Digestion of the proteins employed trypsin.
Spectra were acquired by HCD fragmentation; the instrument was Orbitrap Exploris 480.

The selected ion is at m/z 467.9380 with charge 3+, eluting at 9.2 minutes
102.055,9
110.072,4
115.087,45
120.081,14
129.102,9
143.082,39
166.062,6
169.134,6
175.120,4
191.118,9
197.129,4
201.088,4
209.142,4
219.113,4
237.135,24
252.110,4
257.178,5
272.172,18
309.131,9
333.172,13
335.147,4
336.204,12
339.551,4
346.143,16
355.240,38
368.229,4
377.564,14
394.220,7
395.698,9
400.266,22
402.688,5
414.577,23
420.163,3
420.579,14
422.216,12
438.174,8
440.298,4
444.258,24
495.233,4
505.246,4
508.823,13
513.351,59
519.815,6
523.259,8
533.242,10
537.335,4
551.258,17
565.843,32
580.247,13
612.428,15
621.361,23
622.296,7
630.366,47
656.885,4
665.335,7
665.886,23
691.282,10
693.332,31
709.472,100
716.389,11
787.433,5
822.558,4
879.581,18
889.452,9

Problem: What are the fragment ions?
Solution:
ion	m/z
y6	709.472
y4	513.351
y12++	630.366
a2	115.087
b2	143.082
y6++	355.240
y11++	565.843
b8	693.332
y13+++	444.258
y13++	665.886
y12-H2O++	621.361
y3	400.266
y8	879.581
y2	272.172
y11+++	377.564
y12+++	420.579
y9++	508.823
b7	580.247
b10	889.452
int(GGHG)	309.131
imm. E	102.055
b9++	395.698
a8	665.335
int(PV-CO)	169.134
y4++	257.178
imm. H	110.072
int(GGH)	252.110
y8++	440.298
y10++	537.335
int(AE)	201.088
int(PV)	197.129
y13-H2O++	656.885
y1	175.120
y7	822.558

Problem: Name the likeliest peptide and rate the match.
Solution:
1. AAEGGHGIPVIKPR, probability 99%